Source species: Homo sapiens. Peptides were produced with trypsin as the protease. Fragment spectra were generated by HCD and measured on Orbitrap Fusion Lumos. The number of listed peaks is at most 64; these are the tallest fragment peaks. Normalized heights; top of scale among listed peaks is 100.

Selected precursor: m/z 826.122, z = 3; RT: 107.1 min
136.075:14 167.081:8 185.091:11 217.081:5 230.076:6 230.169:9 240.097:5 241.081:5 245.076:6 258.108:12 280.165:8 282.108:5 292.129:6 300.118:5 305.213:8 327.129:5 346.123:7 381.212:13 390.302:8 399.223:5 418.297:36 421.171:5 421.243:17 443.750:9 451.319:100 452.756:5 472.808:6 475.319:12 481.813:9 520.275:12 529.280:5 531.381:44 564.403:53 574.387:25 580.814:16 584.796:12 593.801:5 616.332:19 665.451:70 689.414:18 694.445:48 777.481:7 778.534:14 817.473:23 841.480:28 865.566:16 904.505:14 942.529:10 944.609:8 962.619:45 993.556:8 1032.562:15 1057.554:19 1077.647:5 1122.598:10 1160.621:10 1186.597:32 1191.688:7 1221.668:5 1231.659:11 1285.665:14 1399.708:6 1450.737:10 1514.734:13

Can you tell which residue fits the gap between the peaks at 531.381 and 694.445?
Gap: 163.064 | Match: tyrosine (Y) | Residue mass: 163.063

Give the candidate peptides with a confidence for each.
1. [+304.2071]-ILYM[+15.9949]TDEVNDPSLTIK[+304.2071] [99%]

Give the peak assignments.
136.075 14 immonium Y
167.081 8 int PS-H2O
185.091 11 int PS
217.081 5 int TD
230.076 6 int ND
230.169 9 ?
240.097 5 ?
241.081 5 ?
245.076 6 int DE
258.108 12 ?
280.165 8 ?
282.108 5 int DPS-H2O
292.129 6 ?
300.118 5 int DPS
305.213 8 whole tag
327.129 5 int NDP
346.123 7 int TDE
381.212 13 ?
390.302 8 a1+
399.223 5 int PSLT
418.297 36 b1+
421.171 5 ?
421.243 17 ?
443.750 9 ?
451.319 100 y1+
452.756 5 ?
472.808 6 y6-H2O++
475.319 12 ?
481.813 9 y6++
520.275 12 ?
529.280 5 ?
531.381 44 b2+
564.403 53 y2+
574.387 25 ?
580.814 16 ?
584.796 12 ?
593.801 5 ?
616.332 19 ?
665.451 70 y3+
689.414 18 ?
694.445 48 b3+
777.481 7 b4-CH4SO+
778.534 14 y4+
817.473 23 ?
841.480 28 b4+
865.566 16 y5+
904.505 14 ?
942.529 10 b5+
944.609 8 y6-H2O+
962.619 45 y6+
993.556 8 b6-CH4SO+
1032.562 15 ?
1057.554 19 b6+
1077.647 5 y7+
1122.598 10 b7-CH4SO+
1160.621 10 ?
1186.597 32 b7+
1191.688 7 y8+
1221.668 5 b8-CH4SO+
1231.659 11 ?
1285.665 14 b8+
1399.708 6 b9+
1450.737 10 b10-CH4SO+
1514.734 13 b10+